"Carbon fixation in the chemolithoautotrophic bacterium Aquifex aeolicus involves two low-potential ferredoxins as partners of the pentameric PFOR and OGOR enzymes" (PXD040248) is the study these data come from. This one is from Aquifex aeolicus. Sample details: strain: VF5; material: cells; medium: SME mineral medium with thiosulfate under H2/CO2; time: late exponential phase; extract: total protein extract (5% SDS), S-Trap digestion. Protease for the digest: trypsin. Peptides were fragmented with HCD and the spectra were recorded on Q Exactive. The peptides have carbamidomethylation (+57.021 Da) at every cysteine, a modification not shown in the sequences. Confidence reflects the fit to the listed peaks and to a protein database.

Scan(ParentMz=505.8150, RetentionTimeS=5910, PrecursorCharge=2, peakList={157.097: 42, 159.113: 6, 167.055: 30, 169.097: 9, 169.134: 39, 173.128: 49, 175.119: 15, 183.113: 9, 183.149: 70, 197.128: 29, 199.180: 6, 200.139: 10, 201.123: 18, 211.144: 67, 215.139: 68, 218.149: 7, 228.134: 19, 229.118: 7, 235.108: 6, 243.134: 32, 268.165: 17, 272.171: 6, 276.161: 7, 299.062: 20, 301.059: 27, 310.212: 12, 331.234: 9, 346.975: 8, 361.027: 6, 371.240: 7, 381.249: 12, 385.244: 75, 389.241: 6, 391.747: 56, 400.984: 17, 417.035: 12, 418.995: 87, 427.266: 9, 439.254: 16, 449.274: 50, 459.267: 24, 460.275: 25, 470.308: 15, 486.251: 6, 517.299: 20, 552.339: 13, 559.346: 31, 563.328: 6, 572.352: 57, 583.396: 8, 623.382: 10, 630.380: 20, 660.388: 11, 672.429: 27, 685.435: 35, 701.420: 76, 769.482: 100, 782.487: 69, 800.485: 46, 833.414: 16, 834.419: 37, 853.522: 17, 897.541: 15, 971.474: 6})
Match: LPVAIGALEK 99%
Formula: C47H83N11O13
Calculated monoisotopic mass: 1009.6172 Da
Error: -1.7 ppm
Backbone bonds with an ion: 7 of 9
Protein: Glutamate synthase small subunit gltD (gltD, O67845)
Position in protein: 122-131
Protein's organism: Aquifex aeolicus
Measured neutral mass: 1009.615 Da
Ion assignments: a2 at 183.149, b2 at 211.144, int. PVA at 268.165, b3 at 310.212, b4 at 381.249, y3 at 389.241, y9^2 at 449.274, y4 at 460.275, y5 at 517.299, y6 at 630.380, y7 at 701.420, y8 at 800.485, y9 at 897.541